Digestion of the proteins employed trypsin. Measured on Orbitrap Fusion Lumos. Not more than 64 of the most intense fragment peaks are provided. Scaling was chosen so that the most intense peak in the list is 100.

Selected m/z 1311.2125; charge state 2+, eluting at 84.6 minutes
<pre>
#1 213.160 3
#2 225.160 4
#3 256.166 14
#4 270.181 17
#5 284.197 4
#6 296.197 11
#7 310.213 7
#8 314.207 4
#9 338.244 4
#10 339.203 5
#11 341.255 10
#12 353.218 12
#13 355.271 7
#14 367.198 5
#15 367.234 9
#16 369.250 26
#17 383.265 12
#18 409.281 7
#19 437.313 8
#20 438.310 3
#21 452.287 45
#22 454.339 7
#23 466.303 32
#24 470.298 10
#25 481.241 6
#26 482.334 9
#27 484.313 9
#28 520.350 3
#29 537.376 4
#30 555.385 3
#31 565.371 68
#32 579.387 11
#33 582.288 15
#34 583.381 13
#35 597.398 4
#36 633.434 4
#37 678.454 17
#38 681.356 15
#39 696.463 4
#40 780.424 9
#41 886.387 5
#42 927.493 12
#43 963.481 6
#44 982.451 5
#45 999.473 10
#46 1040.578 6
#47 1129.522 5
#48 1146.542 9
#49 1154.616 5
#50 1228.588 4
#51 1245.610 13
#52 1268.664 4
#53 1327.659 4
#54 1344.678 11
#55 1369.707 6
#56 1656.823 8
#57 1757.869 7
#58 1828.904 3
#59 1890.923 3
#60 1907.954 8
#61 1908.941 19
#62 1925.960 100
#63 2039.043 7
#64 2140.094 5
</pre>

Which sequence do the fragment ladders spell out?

In neutral form, the 2+ precursor at m/z 1311.2125 has a mass of 2620.410 Da.

Start at 19.018 (water plus a proton) and follow the y series from the C-terminus:
y? 367.198: +348.180 = unidentified residues
y? 481.241: +114.043 = N
y? 582.288: +101.047 = T
y? 681.356: +99.068 = V
y? 780.424: +99.068 = V
y? 927.493: +147.069 = F
y? 1040.578: +113.085 = L/I
y? 1154.616: +114.038 = N
y? 1268.664: +114.048 = N
y? 1369.707: +101.043 = T
y? 1656.823: +287.116 = a gap, perhaps T + W
y? 1757.869: +101.046 = T
y? 1828.904: +71.035 = A
y? 1925.960: +97.056 = P
y? 2039.043: +113.083 = L/I
y? 2140.094: +101.051 = T
What is left from the last y ion to MH+: 481.32 = unidentified residues

b fragments, read from the N-terminus, starting with one proton (1.007):
b? 270.181: +269.174 = a gap, perhaps L/I + R
b? 369.250: +99.069 = V
b? 482.334: +113.084 = L/I
b? 583.381: +101.047 = T
b? 696.463: +113.082 = L/I

Putting the steps together: [269.174]VLTLPAT[287.116]TNNLFVVTN[348.180]. This is not a full sequence. L is written for L/I.

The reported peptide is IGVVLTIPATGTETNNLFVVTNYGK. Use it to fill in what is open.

The gap of 269.174 is IGV, calculated 269.174.
The gap of 287.116 is GTE, calculated 287.112.
The gap of 348.180 is YGK, calculated 348.180.
Whole peptide: calculated 2620.411 Da, measured 2620.410.

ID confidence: firm, 99%
Peak assignments:
- 1925.96: y18
- 565.37: b6-H2O
- 369.25: b4
- 1908.94: y18-NH3
- 270.18: b3
- 678.45: b7-H2O
- 582.29: y5
- 681.36: y6
- 256.17: internal-GVV
- 583.38: b6
- 927.49: y8
- 296.20: internal-VLT-H2O
- 341.26: a4
- 780.42: y7
- 482.33: b5
- 1656.82: y15
- 1907.95: y18-H2O
- 1757.87: y16
- 2039.04: y19
- 454.34: a5
- 963.48: y18++
- 1040.58: y9
- 1369.71: y12
- 481.24: y4
- 2140.09: y20
- 1154.62: y10
- 367.20: y3
- 314.21: internal-VLT
- 696.46: b7
- 1268.66: y11
- 213.16: internal-VL
- 1828.90: y17
- 555.39: a6